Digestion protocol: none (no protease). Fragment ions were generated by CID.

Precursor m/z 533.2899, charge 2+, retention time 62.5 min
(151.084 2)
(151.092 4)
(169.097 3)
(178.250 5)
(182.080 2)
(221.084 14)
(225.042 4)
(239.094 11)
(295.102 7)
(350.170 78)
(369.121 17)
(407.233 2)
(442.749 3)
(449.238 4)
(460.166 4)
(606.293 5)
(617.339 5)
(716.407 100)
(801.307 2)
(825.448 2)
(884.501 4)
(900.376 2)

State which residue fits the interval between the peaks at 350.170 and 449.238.
Between the peaks lies a gap of 99.068, matching valine (V), for which the residue mass is 99.068.

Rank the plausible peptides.
REAFLVPAY (very high)

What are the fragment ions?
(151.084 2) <unassigned>
(151.092 4) <unassigned>
(169.097 3) <int. PA>
(178.250 5) <unassigned>
(182.080 2) <y1>
(221.084 14) <unassigned>
(225.042 4) <unassigned>
(239.094 11) <unassigned>
(295.102 7) <unassigned>
(350.170 78) <y3>
(369.121 17) <unassigned>
(407.233 2) <b7(2+)>
(442.749 3) <b8(2+)>
(449.238 4) <y4>
(460.166 4) <unassigned>
(606.293 5) <unassigned>
(617.339 5) <b5>
(716.407 100) <b6>
(801.307 2) <unassigned>
(825.448 2) <unassigned>
(884.501 4) <b8>
(900.376 2) <unassigned>

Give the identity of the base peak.
m/z: 716.407 | Ion: b6 | Description: the first 6 residues (REAFLV), charge 1+

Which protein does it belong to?
Gamma-secretase subunit PEN-2 (PSENEN, Q9NZ42), residues 39 to 47.

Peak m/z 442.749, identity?
m/z 442.749 corresponds to b8(2+), i.e. the first 8 residues (REAFLVPA), charge 2+.

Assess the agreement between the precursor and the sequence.
Theory gives m/z 533.2900; the error is then -0.2 ppm.